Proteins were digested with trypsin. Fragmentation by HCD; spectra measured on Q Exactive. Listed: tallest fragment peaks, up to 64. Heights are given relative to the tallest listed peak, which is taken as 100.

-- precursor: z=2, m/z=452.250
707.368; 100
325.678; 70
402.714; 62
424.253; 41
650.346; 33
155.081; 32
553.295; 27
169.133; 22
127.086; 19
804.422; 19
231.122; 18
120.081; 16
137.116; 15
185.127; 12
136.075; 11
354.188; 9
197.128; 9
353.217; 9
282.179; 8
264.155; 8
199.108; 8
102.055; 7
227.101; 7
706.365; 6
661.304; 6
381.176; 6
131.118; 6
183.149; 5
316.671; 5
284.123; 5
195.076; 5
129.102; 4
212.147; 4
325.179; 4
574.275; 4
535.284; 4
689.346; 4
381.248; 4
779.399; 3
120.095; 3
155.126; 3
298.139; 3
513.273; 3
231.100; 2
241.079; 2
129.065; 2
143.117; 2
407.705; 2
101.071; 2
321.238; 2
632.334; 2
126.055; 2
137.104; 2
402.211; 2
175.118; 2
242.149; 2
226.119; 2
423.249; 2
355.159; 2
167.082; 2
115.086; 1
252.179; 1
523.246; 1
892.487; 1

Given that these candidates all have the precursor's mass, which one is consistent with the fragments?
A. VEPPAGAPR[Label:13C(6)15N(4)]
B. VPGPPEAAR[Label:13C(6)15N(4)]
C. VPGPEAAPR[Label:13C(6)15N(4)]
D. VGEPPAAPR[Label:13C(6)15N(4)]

Answer: C
The b and y ion matches total 5 for A, 9 for B, 12 for C and 6 for D.

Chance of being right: 99%
Peak annotations:
m/z 102.055: imm. E
m/z 127.086: int(PG-28)
m/z 155.081: int(PG)
m/z 169.133: a2
m/z 185.127: y1
m/z 197.128: b2
m/z 199.108: int(PE-28)
m/z 227.101: int(PE)
m/z 282.179: y2
m/z 284.123: int(GPE)
m/z 298.139: int(PEA)
m/z 316.671: y6-18(2+)
m/z 325.678: y6(2+)
m/z 353.217: y3
m/z 354.188: y7(2+)
m/z 355.159: int(GPEA)
m/z 381.176: int(PGPE)
m/z 402.714: y8(2+)
m/z 424.253: y4
m/z 523.246: int(PGPEAA)
m/z 535.284: y5-18
m/z 553.295: y5
m/z 632.334: y6-18
m/z 650.346: y6
m/z 707.368: y7
m/z 804.422: y8